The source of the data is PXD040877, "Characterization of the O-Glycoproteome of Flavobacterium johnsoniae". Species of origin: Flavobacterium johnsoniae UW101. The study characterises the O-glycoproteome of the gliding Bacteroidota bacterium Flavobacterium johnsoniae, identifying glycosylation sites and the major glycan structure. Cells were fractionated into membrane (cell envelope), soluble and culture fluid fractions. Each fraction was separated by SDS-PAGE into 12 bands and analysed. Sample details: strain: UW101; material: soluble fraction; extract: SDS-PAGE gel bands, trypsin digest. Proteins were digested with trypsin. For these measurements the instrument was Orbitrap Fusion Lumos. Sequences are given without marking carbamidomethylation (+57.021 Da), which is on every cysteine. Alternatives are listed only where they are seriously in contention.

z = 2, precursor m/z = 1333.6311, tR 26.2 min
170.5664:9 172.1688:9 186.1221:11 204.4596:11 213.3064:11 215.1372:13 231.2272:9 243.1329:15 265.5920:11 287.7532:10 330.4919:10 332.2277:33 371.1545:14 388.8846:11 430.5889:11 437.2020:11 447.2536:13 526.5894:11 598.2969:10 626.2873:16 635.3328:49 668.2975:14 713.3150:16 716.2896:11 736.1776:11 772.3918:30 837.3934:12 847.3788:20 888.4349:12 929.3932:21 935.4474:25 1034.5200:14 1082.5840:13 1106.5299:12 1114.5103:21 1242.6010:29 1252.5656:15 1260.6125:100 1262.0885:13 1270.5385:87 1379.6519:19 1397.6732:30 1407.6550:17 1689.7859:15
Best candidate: IEGETTYAIQYHPEVYHSTDGKK (90%)
Formula: C119H176N30O40
Calculated mass: 2665.2660 Da
Mass error: -6.9 ppm
Backbone bonds with an ion: 10 of 22
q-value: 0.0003
From protein: GMP synthase [glutamine-hydrolyzing] (guaA, A5FHB4)
Protein's organism: Flavobacterium johnsoniae
Stretches of unproven order: I1-E2, G3-Q10, P13-E14, S18-T19, G21-K23
Fragment matches: 186.1221 int(GK); 215.1372 a2; 243.1329 b2; 332.2277 y3; 437.2020 int(TTYA); 447.2536 y4; 626.2873 int(PEVYH); 635.3328 y6; 772.3918 y7; 847.3788 b8-H2O; 935.4474 y8; 1034.5200 y9; 1106.5299 b10; 1242.6010 y11-H2O; 1252.5656 b11-NH3; 1260.6125 y11; 1379.6519 y12-H2O; 1397.6732 y12